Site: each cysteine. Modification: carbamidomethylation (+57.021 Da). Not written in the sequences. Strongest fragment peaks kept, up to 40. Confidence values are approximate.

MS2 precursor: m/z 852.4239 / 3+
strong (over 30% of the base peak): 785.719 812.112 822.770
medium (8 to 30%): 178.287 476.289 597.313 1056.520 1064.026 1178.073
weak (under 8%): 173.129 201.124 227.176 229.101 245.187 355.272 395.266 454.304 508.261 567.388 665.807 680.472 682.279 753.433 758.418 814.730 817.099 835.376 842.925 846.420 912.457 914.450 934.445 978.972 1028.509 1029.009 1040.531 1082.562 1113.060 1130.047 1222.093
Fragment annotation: a_2 (173.129), b_2 (201.124), y_5 (597.313), y_21 3+ (785.719), y_22 3+ (814.730), p-H2O 3+ (846.420), y_8 (912.457), y_16 2+ (914.450), y_17 2+ (978.972), y_18 2+ (1028.509), y_18 2+ iso1 (1029.009), y_19 2+ (1064.026), y_10 (1082.562), y_21 2+ (1178.073)
Best candidate: ISPMAVEEVIEM[Oxidation]QGLSLDPTSHR - 90%
Backbone bonds with an ion: 9 of 22
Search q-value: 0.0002
Protein match: Phosphate regulon transcriptional regulatory protein PhoB (phoB, P0AFJ6)
Location: 123-145
Species: Escherichia coli
Measured neutral mass: 2554.250 Da
Order not fixed by the main ion series: P3-M4, E8-Q13, G14-L15, S16-D18, P19-R23

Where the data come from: Organism of origin: Escherichia coli. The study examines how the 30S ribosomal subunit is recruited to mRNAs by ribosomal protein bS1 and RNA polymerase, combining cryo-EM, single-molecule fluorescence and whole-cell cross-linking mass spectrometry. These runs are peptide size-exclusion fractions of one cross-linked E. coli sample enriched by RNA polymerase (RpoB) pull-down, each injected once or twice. Experimental condition: fraction: peptide SEC fraction 8. The peptides come from proteins digested with trypsin. The measurements used Orbitrap Fusion Lumos as the mass spectrometer and HCD for fragmentation.